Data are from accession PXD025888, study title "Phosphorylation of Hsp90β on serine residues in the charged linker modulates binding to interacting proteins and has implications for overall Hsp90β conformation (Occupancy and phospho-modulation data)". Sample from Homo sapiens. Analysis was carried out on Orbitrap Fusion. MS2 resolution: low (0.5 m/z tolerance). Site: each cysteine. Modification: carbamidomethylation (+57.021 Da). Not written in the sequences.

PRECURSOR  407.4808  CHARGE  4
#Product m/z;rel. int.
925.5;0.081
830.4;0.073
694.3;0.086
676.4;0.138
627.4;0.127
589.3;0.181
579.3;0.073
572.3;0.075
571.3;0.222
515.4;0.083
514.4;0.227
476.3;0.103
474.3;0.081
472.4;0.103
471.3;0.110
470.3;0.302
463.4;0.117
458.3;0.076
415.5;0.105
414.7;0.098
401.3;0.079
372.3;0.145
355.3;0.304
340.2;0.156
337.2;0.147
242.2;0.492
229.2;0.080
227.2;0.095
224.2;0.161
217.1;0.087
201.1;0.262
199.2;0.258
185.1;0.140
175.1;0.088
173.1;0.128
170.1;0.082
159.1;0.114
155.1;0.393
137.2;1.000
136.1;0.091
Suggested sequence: IK[Label:13C(6)15N(2)]SDHPGISITDLSK[Label:13C(6)15N(2)] - 98%
PTMs: a heavy SILAC label on K2 and a heavy SILAC label on K15; Elemental formula: C58[13C]12H119N15[15N]4O24; Calculated monoisotopic mass: 1625.8959 Da; Precursor mass error: -1.1 ppm; Explained intensity: 52%; Bonds covered: 8 of 14; Protein's organism: Homo sapiens; Measured neutral mass: 1625.894 Da
Peaks accounted for: 137.2 (y1-H2O); 155.1 (y1); 224.2 (y2-H2O); 242.2 (y2); 337.2 (b3); 355.3 (y3); 372.3 (b7^2); 463.4 (b9-H2O^2); 470.3 (y4); 571.3 (y5); 589.3 (b5); 925.5 (b9-H2O)